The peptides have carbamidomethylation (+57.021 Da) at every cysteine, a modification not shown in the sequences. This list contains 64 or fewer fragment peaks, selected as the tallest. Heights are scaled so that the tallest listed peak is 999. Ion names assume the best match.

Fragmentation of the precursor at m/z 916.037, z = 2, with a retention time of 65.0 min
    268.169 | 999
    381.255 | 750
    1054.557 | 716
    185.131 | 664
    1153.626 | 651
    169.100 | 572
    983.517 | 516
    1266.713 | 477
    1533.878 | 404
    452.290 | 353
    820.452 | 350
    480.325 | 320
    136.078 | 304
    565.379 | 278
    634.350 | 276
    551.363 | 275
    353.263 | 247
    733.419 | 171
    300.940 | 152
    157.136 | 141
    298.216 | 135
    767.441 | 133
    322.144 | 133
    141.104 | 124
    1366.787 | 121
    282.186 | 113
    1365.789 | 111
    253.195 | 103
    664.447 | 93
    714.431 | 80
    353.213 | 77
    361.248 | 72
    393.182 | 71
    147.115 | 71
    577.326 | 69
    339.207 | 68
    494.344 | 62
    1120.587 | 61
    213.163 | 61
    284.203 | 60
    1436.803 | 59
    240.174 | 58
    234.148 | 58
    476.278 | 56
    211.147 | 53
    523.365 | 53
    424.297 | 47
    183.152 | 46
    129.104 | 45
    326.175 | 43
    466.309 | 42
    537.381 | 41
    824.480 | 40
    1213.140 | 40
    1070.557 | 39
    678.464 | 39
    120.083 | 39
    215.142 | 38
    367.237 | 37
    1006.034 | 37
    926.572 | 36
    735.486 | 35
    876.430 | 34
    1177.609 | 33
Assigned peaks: y1 +K at 147.115; y3 +TI at 361.248; y4 +D at 476.278; y5 +T at 577.326; y6 +G at 634.350; y7 +V at 733.419; y8 +S at 820.452; y9 +Y at 983.517; y10 +A at 1054.557; y11 +V at 1153.626; y12 +I at 1266.713; y13 +V at 1365.789; y15 +PA at 1533.878; y15++ at 767.441; b2 +IA at 185.131; b3 +I at 298.216; b5 +PA at 466.309; b6 +V at 565.379; b7 +I at 678.464; y1-H2O at 129.104; a2 at 157.136; a6 at 537.381; int PA-CO at 141.104; int PA at 169.100; int IP-CO at 183.152; int IP at 211.147; int VI at 213.163; int TI at 215.142; int PAV at 268.169; int AIP at 282.186; int AVI at 284.203; int AYS at 322.144; int IPAV at 381.255; int PAVIV at 480.325; int PAVIVA at 551.363; immonium Y at 136.078; y13 iso1 at 1366.787
Top candidate: IAIPAVIVAYSVGTDTIK
Probability correct: 0.90
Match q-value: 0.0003
Protein match: PTS mannose/fructose/sorbose transporter subunit IIC (levF, A0A1D2KXC6)
Protein positions: 151-168
Protein's organism: Brochothrix thermosphacta
Order not fixed by the main ion series: I1-A2, P4-A5, T16-I17

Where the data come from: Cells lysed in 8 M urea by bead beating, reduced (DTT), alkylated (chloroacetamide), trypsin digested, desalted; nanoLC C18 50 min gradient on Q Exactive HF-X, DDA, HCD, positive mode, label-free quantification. Sample conditions: material: bacterial cells; medium: meat simulation medium; time: exponential growth phase. Proteins were cut into peptides with trypsin. Spectra were recorded on Q Exactive HF-X using HCD fragmentation.